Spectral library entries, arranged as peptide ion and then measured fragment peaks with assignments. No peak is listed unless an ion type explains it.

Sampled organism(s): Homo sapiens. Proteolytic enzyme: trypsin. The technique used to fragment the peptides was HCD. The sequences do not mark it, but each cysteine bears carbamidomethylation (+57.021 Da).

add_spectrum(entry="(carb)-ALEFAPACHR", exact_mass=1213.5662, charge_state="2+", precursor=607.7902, productMz=[102.055, 110.071, 115.050, 120.081, 158.092, 175.119, 200.139, 215.139, 228.134, 243.134, 249.123, 277.118, 295.151, 312.177, 357.177, 455.182, 472.208, 543.245, 623.271, 640.298, 694.309, 711.335, 858.404, 987.447], rel=[8, 7, 15, 23, 11, 73, 15, 12, 70, 34, 10, 7, 8, 7, 44, 6, 6, 9, 21, 100, 7, 50, 51, 21], assignment=["E immonium", "H immonium", "b1", "F immonium", "y1-NH3", "y1", "a2", "internal LE-CO", "b2", "internal LE", "internal EF-CO", "internal EF", "y2-NH3", "y2", "b3", "y3-NH3", "y3", "y4", "y5-NH3", "y5", "y6-NH3", "y6", "y7", "y8"])
Match confidence: 99%

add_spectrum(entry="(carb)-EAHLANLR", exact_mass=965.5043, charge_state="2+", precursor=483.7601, productMz=[84.045, 86.097, 102.055, 110.072, 145.061, 173.056, 175.119, 209.102, 251.150, 353.157, 362.216, 381.152, 397.735, 402.247, 473.283, 475.247, 494.236, 586.367, 723.427], rel=[9, 43, 18, 72, 11, 33, 23, 13, 11, 14, 100, 35, 50, 11, 72, 26, 9, 92, 24], assignment=["E-H2O immonium", "L/I immonium", "E immonium", "H immonium", "a1", "b1", "y1", "internal AH", "internal HL", "a3", "y6 2+", "b3", "y7 2+", "y3", "y4", "prec-NH3 2+", "b4", "y5", "y6"])
Match confidence: 99%

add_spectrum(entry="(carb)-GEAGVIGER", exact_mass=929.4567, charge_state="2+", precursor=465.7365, productMz=[101.035, 102.055, 158.093, 159.077, 175.119, 187.072, 228.135, 230.078, 283.104, 301.115, 344.157, 358.137, 361.184, 457.242, 474.268, 573.337, 630.359, 701.397], rel=[39, 49, 15, 19, 61, 50, 10, 65, 8, 44, 20, 33, 42, 14, 77, 20, 100, 62], assignment=["b1", "E immonium", "y1-NH3", "internal GE-CO", "y1", "internal GE", "internal AGV", "b2", "b3-H2O", "b3", "y3-NH3", "b4", "y3", "y4-NH3", "y4", "y5", "y6", "y7"])
Match confidence: 99%

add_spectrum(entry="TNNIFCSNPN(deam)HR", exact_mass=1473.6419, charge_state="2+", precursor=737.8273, productMz=[110.072, 175.118, 216.097, 312.178, 330.141, 342.176, 415.229, 443.225, 524.255, 630.283, 725.323, 885.358, 1032.426], rel=[11, 6, 45, 100, 47, 7, 8, 10, 31, 7, 10, 12, 48], assignment=["H immonium", "y1", "b2", "y2", "b3", "internal NNI", "a4", "b4", "y4", "y10 2+", "y6", "y7", "y8"])
Match confidence: 99%

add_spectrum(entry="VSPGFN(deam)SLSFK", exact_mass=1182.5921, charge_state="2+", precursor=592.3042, productMz=[120.081, 129.102, 130.086, 147.113, 155.082, 159.113, 185.092, 187.108, 201.123, 294.180, 417.175, 499.252, 581.327, 696.354, 843.418, 900.440, 997.494], rel=[25, 21, 15, 25, 20, 18, 3, 11, 3, 6, 10, 100, 10, 15, 15, 47, 25], assignment=["F immonium", "y1-H2O", "y1-NH3", "y1", "internal PG", "a2", "internal SP", "b2", "internal SL", "y2", "internal PGFN(deam)", "y9 2+", "y5", "y6", "y7", "y8", "y9"])
Match confidence: 99%